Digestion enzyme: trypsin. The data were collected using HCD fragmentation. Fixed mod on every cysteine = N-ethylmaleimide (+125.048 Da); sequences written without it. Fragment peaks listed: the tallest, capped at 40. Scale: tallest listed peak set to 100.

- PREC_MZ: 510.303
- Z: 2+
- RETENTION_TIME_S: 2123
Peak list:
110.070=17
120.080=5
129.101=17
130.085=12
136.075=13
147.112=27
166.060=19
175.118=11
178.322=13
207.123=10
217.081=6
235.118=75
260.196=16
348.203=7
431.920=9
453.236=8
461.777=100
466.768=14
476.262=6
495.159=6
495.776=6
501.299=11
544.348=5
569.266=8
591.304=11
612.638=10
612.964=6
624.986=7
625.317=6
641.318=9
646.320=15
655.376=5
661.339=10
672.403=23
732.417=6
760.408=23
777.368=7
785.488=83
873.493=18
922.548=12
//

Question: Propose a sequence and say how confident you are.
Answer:
1) PHIQQGVLK, almost certain

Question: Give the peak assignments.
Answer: 110.07 immonium H, 129.10 y1-H2O, 130.09 y1-NH3, 147.11 y1, 207.12 a2, 235.12 b2, 260.20 y2, 348.20 b3, 461.78 y8++, 476.26 b4, 501.30 prec-H2O++, 544.35 y5, 655.38 y6-NH3, 661.34 b6, 672.40 y6, 732.42 a7, 760.41 b7, 785.49 y7, 873.49 b8, 922.55 y8

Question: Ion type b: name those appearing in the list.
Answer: b2, b3, b4, b6, b7 and b8.

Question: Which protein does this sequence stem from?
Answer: RHTO0S01e05842g1_1 (RHTO0S_01e05842g, A0A061ALW7, Rhodotorula toruloides), residues 120 to 128; number of other genes with the same peptide: 2.